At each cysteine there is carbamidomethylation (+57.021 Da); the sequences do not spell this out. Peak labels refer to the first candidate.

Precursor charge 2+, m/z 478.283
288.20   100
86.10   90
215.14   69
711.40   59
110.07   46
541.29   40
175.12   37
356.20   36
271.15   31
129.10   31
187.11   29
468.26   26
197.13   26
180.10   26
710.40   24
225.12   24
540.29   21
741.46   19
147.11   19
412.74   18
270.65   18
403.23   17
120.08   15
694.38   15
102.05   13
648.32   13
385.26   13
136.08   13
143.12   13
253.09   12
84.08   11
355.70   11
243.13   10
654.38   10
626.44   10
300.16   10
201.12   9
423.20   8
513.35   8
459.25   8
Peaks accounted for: y2 288.20, immonium L/I 86.10, y1 175.12, a2 187.11, y6 741.46, y3 385.26, immonium K-17 84.08, y5 626.44, y4 513.35
Suggested sequence: DVDLKPLR, confident, 99%
PTMs: none | Formula: C42H74N12O13 | Matched intensity: 31% | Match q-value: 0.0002 | Stretches of unproven order: D1-V2
Probably co-isolated: ELGLHDLR, charge 2, m/z 476.76; its peaks: b2 243.13, b3 300.16, y3 403.23, y4 540.29, y6 710.40

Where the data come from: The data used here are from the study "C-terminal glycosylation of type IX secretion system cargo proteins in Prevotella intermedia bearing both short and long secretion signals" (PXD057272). The sample derives from Prevotella intermedia ATCC 25611 = DSM 20706. The sample: strain: ATCC 25611; medium: brain-heart infusion and tryptic soy broth with hemin, vitamin K and cysteine; time: 24 h growth. Peptides were produced with trypsin as the protease. Measurements were performed with Orbitrap Fusion Lumos as the instrument.